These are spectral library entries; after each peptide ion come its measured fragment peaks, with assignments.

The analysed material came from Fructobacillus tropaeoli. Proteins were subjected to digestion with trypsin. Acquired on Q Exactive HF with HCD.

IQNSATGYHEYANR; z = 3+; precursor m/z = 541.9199
69.070	6	?
70.066	5	?
72.081	11	?
74.061	2	Imm-T
84.045	6	Imm-E-H2O
84.081	3	?
86.097	100	Imm-L/I
87.056	2	Imm-N
88.040	1	?
101.071	6	Imm-Q
110.072	7	Imm-H
129.066	1	?
129.102	4	?
131.118	8	?
136.076	2	Imm-Y
147.113	3	?
166.086	4	?
174.088	1	int NS-CO
175.119	3	y1
181.061	1	?
183.113	2	?
198.087	1	?
201.124	3	?
202.082	3	int NS
212.598	11	?
212.623	2	?
216.097	1	?
225.100	1	?
225.124	3	b2-NH3
226.082	1	?
229.118	3	?
242.150	4	b2
243.109	1	int QN
244.093	2	?
249.098	1	?
257.161	3	?
258.145	6	?
266.125	3	?
273.120	2	int NSA
275.171	5	?
303.729	3	?
313.114	2	?
337.163	3	?
360.200	3	y3
390.195	1	?
424.195	1	?
452.191	2	?
461.236	3	?
523.265	2	y4
555.756	1	y9^2
580.251	2	?
652.306	4	y5
789.368	2	y6
Assignment confidence: confident, 99%